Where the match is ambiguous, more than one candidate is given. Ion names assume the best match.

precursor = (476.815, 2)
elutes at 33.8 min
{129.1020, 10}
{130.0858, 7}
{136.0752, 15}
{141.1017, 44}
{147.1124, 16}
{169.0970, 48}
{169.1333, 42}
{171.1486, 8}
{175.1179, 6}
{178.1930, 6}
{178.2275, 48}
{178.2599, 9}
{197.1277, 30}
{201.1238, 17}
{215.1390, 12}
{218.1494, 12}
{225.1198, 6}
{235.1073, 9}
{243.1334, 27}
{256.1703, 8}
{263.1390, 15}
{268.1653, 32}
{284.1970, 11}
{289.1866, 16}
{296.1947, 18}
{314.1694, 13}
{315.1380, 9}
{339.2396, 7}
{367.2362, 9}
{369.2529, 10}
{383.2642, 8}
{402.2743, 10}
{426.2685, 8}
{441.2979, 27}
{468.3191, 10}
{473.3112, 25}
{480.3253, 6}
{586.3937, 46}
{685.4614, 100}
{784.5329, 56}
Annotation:
- y1 +K, 147.11
- y2 +A, 218.15
- y3 +A, 289.19
- y4 +L, 402.27
- y5 +A, 473.31
- y6 +I, 586.39
- y7 +V, 685.46
- y8 +V, 784.53
- y9^2 +P, 441.30
- b2 +AP, 169.10
- b3 +V, 268.17
- b4 +V, 367.24
- b5 +I, 480.33
- y1-H2O, 129.10
- y1-NH3, 130.09
- y2-NH3, 201.12
- a2, 141.10
- a4, 339.24
- int. PV-CO, 169.13
- int. PV, 197.13
- int. VIA, 284.20
- int. IALA, 369.25
- int. VVIA, 383.26
Plausible peptides:
- APVVIALAAK, 0.99
Mods: none
Chemical formula: C45H81N11O11
Matched intensity: 72%
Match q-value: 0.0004
From protein: Uncharacterized protein (I4F81_009572, A0ACC3CA53)
Observed mass: 951.615 Da

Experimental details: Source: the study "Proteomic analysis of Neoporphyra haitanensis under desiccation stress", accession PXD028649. Sample species: Pyropia haitanensis. Experimental condition: material: thalli; treatment: hydrated (control). The proteins underwent trypsin digestion. Spectra were acquired by HCD fragmentation; the instrument was Orbitrap Fusion Lumos.